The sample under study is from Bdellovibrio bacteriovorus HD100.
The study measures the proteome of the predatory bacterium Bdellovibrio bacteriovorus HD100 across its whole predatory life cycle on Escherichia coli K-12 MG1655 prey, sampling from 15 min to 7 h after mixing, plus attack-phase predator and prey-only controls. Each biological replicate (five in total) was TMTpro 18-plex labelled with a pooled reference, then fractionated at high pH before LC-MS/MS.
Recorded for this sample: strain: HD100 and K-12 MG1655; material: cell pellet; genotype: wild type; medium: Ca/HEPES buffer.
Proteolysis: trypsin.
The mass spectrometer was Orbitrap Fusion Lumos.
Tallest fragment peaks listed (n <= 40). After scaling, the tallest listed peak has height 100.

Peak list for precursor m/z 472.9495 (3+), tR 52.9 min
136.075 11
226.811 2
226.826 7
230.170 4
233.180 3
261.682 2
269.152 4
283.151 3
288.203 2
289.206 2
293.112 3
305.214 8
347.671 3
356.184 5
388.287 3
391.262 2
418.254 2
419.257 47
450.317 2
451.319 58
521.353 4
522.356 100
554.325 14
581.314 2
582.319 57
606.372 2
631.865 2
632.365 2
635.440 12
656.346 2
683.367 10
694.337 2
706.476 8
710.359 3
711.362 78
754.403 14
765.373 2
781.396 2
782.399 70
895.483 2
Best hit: [TMTpro]-NYEAIAK[TMTpro] (99%)
Molecular formula: C52[13C]14H107N11[15N]4O18
Explained intensity: 89%
Cleavages seen: 6 of 6
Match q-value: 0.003
Neutral mass: 1415.827 Da
Order taken from the database: none
Interpreted peaks:
imm. Y 136.075
y2 2+ 261.682
int. YE 293.112
whole tag 305.214
a1 391.262
b1 419.257
y1 451.319
y2 522.356
a2 554.325
b2 582.319
y3 635.440
a3 683.367
b3-NH3 694.337
y4 706.476
b3 711.362
a4 754.403
b4-NH3 765.373
b4 782.399
b5 895.483